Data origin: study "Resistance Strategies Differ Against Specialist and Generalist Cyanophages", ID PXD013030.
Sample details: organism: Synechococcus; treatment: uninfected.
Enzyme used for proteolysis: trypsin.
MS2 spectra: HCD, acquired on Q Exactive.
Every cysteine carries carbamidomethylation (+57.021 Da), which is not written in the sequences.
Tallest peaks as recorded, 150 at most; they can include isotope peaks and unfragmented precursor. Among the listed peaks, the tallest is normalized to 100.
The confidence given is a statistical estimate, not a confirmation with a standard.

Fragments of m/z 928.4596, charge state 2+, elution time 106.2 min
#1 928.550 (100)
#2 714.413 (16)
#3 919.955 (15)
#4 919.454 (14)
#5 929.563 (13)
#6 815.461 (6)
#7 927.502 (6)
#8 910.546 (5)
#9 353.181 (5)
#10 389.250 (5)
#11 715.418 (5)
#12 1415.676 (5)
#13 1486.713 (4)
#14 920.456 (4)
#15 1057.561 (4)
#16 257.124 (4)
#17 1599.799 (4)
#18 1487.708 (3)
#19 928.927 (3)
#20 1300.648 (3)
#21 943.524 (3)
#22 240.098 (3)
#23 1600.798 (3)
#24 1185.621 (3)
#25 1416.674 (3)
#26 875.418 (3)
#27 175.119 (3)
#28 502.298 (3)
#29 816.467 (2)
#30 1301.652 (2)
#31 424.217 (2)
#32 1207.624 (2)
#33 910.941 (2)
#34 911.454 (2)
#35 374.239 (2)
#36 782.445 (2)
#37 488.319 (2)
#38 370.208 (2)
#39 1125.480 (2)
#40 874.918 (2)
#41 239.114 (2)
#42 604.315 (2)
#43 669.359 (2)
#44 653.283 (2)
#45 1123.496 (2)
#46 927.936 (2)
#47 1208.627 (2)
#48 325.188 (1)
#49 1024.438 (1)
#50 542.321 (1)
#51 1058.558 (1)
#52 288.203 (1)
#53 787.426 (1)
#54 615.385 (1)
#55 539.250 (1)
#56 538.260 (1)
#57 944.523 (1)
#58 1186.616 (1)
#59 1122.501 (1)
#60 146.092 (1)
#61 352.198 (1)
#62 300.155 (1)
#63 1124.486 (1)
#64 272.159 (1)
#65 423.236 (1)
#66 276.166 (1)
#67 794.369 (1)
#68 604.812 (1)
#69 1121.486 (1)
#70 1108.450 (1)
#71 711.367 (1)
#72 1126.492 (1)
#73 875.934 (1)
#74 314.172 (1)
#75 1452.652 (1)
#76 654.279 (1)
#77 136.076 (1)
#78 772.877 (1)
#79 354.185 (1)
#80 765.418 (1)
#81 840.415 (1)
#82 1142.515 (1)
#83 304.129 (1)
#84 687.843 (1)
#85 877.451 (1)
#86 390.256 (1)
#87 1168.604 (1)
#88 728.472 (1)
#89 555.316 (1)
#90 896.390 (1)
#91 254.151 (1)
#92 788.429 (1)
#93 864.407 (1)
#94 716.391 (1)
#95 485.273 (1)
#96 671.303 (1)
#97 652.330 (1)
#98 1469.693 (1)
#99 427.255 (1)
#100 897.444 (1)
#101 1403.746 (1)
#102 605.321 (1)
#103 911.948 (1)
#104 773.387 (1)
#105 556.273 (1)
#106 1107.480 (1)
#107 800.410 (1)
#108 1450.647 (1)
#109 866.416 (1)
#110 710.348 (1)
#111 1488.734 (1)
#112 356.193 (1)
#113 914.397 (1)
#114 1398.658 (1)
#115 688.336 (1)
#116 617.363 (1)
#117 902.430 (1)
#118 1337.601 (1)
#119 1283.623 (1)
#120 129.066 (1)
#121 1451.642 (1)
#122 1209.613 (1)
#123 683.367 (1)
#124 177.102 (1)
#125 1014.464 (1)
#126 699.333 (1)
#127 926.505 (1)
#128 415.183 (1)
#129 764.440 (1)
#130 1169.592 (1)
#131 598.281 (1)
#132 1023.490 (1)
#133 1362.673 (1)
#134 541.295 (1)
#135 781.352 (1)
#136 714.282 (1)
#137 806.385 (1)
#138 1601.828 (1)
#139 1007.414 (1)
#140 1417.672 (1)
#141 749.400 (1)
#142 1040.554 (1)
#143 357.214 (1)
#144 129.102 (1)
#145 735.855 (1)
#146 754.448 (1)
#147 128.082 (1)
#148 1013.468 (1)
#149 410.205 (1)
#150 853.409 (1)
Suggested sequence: QQLADDQNQTPEVTLR
Conf.: 0.99
Other candidates: -
Modifications: none
Chemical formula: C76H126N24O30
Theoretical neutral mass: 1854.9072 Da
Precursor error: -1.4 ppm
Intensity explained: 43%
Backbone bonds with an ion: 14 of 15
Peak identities: 175.119 y1, 239.114 b2-H2O, 240.098 b2-NH3, 257.124 b2, 288.203 y2, 300.155 internal LAD, 352.198 b3-H2O, 353.181 b3-NH3, 354.185 b3-NH3 isotope, 370.208 b3, 389.250 y3, 390.256 y3 isotope, 415.183 internal LADD, 423.236 b4-H2O, 424.217 b4-NH3, 488.319 y4, 538.260 b5-H2O, 539.250 b5-NH3, 556.273 b5, 617.363 y5, 653.283 b6-H2O, 671.303 b6, 699.333 y12-H2O++, 714.413 y6, 715.418 y6 isotope, 781.352 b7-H2O, 815.461 y7, 816.467 y7 isotope, 919.454 precursor-H2O++, 919.955 precursor-H2O++ isotope, 920.456 precursor-H2O++ 2nd isotope, 943.524 y8, 944.523 y8 isotope, 1024.438 b9-NH3, 1057.561 y9, 1058.558 y9 isotope, 1125.480 b10-NH3, 1126.492 b10-NH3 isotope, 1142.515 b10, 1168.604 y10-NH3, 1185.621 y10, 1186.616 y10 isotope, 1283.623 y11-NH3, 1300.648 y11, 1301.652 y11 isotope, 1398.658 y12-NH3, 1415.676 y12, 1416.674 y12 isotope, 1417.672 y12 2nd isotope, 1450.647 b13-NH3, 1451.642 b13-NH3 isotope, 1452.652 b13-NH3 2nd isotope, 1469.693 y13-NH3, 1486.713 y13, 1487.708 y13 isotope, 1599.799 y14, 1600.798 y14 isotope